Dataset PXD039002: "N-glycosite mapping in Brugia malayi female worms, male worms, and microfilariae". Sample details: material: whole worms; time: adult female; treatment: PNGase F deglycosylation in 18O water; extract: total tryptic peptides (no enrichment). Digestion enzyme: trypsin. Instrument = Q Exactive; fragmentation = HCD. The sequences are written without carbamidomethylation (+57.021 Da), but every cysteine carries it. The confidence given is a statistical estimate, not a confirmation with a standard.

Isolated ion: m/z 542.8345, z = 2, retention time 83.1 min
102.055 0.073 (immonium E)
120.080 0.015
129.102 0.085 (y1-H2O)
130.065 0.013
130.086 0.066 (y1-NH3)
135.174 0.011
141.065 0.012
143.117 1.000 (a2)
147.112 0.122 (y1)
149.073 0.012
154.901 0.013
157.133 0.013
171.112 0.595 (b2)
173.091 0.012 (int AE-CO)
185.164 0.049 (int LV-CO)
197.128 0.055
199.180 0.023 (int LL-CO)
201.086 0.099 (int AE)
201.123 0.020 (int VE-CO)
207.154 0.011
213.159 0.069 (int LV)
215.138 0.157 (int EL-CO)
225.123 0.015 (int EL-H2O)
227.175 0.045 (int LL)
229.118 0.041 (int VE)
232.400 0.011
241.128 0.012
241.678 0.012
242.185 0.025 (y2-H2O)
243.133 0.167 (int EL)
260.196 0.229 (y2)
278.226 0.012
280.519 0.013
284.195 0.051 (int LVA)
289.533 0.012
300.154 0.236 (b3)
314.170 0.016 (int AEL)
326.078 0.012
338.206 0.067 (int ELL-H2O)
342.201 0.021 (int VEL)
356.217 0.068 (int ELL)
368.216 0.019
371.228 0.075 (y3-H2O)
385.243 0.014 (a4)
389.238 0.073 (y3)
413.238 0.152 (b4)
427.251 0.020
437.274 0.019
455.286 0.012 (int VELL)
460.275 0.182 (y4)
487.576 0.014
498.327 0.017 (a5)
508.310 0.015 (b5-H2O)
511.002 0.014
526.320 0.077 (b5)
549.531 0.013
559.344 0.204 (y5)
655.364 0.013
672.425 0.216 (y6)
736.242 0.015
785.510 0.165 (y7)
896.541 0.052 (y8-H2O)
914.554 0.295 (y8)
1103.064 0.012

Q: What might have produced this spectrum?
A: AVELLVAELK - very high

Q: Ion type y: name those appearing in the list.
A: y1, y2, y3, y4, y5, y6, y7 and y8.

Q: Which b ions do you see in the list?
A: b2, b3, b4 and b5.

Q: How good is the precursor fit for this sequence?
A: Expected m/z 542.8343; deviation +0.4 ppm.